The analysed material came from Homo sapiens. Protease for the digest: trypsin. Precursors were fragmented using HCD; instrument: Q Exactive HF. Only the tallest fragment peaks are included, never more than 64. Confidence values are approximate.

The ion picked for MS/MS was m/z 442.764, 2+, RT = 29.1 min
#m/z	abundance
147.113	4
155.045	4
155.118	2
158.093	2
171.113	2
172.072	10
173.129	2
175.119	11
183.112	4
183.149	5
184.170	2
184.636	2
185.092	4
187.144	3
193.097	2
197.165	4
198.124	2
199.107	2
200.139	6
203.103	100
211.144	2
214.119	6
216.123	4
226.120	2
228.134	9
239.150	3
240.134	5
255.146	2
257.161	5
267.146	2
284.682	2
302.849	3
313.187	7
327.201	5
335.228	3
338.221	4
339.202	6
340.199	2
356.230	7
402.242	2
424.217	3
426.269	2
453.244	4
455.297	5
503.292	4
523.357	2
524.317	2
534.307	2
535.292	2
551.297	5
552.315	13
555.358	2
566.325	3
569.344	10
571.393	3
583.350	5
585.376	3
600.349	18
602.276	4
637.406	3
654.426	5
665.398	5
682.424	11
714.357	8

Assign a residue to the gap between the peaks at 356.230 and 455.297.
The gap comes to 99.067. The residue that fits is valine (V), residue mass 99.068.

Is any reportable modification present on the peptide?
No, nothing to report.

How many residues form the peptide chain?
It has 8 residues.

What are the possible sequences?
1) KQVVNIPS (confidence 0.95)

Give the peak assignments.
| m/z | ion |
|---|---|
| 203.103 | y2 |
| 257.161 | b2 |
| 356.230 | b3 |
| 455.297 | b4 |
| 569.344 | b5 |
| 682.424 | b6 |
| 185.092 | y2-18 |
| 239.150 | b2-18 |
| 240.134 | b2-17 |
| 338.221 | b3-18 |
| 339.202 | b3-17 |
| 552.315 | b5-17 |
| 665.398 | b6-17 |
| 654.426 | a6 |
| 183.149 | IP-28 internal |
| 200.139 | QV-28 internal |
| 211.144 | IP internal |
| 214.119 | VN internal |
| 228.134 | QV internal |
| 313.187 | VVN internal |
| 327.201 | QVV internal |
| 426.269 | VVNI internal |

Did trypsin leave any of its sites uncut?
1 missed, following K1.

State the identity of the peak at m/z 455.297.
The signal at m/z 455.297 corresponds to b4, namely the first 4 residues (KQVV), charge 1+.

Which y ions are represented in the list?
y2.